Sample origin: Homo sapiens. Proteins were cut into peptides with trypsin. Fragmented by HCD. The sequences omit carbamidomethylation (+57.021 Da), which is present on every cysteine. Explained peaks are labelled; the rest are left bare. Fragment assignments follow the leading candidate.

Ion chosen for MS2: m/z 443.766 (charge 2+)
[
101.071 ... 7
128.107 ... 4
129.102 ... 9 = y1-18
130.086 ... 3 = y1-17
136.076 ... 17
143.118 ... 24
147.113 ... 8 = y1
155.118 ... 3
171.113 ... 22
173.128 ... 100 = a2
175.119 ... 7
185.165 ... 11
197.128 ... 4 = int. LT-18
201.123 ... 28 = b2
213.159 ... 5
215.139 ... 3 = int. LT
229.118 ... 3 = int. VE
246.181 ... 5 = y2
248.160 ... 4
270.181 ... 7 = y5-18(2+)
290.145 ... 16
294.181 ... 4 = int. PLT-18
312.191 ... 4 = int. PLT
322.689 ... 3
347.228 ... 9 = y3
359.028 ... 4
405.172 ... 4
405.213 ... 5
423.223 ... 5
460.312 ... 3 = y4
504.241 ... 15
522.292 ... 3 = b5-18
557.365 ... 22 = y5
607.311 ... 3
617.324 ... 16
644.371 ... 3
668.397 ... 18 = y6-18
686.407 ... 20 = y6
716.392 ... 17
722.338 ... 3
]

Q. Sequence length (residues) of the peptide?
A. Residues: 8.

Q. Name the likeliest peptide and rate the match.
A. TVEPLTVK
Assignment confidence: near certain, 99%